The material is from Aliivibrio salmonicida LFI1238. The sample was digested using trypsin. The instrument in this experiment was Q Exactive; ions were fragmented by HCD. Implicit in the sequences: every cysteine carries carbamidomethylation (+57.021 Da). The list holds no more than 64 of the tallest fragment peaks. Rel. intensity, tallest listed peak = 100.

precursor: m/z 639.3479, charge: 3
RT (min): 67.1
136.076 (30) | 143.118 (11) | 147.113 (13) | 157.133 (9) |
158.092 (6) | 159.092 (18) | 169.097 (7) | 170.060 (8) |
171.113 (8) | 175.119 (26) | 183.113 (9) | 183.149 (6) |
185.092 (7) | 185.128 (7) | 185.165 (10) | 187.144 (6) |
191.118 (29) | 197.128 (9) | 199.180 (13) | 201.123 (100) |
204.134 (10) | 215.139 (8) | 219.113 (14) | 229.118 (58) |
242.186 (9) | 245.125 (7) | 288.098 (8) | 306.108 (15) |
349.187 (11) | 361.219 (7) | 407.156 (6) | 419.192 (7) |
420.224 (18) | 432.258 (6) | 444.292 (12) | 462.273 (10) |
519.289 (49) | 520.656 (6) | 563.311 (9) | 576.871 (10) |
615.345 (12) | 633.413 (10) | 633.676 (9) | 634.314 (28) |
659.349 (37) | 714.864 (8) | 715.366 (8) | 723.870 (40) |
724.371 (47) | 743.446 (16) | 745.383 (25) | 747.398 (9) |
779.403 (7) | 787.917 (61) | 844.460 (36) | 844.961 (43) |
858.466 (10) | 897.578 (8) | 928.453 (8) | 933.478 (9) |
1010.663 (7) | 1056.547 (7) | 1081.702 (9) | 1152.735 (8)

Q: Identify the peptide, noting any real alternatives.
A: DLLKELRDWLDSAVSR (confidence 99%)

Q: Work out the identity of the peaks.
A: a2 201.123, y13^2+ 787.917, b2 229.118, y5 519.289, y12^2+ 13C 724.371, y14^2+ 13C 844.961, y12^2+ 723.870, y11^2+ 659.349, y14^2+ 844.460, y6 634.314, y1 175.119, imm(W) 159.092, internal AV-CO 143.118, y7 747.398, y14^3+ 563.311, y8 933.478, internal LK 242.186, precursor-NH3^3+ 633.676, y12-H2O^2+ 13C 715.366, internal AV 171.113, y12-H2O^2+ 714.864, y3 361.219, y2-NH3 245.125, y13-NH3^2+ 779.403, y4 432.258, y1-NH3 158.092